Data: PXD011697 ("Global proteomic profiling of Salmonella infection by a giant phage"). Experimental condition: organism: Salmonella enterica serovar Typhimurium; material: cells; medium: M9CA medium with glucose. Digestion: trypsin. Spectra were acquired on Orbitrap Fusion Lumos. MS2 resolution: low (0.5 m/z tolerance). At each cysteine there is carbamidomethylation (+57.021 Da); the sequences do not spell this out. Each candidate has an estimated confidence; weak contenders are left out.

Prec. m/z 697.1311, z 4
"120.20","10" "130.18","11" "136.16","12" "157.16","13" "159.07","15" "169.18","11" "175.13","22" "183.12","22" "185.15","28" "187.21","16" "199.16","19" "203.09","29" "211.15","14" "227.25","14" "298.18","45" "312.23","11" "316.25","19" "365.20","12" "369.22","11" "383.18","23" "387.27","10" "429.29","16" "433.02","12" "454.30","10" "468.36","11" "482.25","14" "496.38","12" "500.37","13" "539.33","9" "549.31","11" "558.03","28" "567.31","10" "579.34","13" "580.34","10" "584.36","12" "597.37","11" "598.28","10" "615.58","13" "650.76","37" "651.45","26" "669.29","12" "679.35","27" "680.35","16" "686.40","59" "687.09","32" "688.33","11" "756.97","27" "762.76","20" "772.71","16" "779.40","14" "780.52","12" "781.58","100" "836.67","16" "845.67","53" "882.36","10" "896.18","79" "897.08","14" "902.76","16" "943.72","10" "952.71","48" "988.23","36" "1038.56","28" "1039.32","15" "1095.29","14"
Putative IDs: {"TTLLAPLTALTQW(kyn)AADRPALQTLCR": "possible, 45%", "TTLLAPLTALTQW(kyn)AADRPALQTICR": "possible, 45%"}
Mass alone cannot separate the I and L versions.
Annotation for the first candidate: 157.16 -> y1-H2O; 175.13 -> y1; 185.15 -> b2-H2O; 203.09 -> b2; 298.18 -> b3-H2O; 316.25 -> b3; 429.29 -> b4; 482.25 -> b5-H2O; 500.37 -> b5; 549.31 -> y4; 579.34 -> b6-H2O; 597.37 -> b6; 650.76 -> y11^2; 686.40 -> y12^2; 781.58 -> y13^2; 836.67 -> b16^2 or y14-H2O^2; 845.67 -> y14^2; 882.36 -> b9; 896.18 -> y15^2; 952.71 -> y16^2; 988.23 -> y17^2; 1038.56 -> y18^2; 1095.29 -> y19^2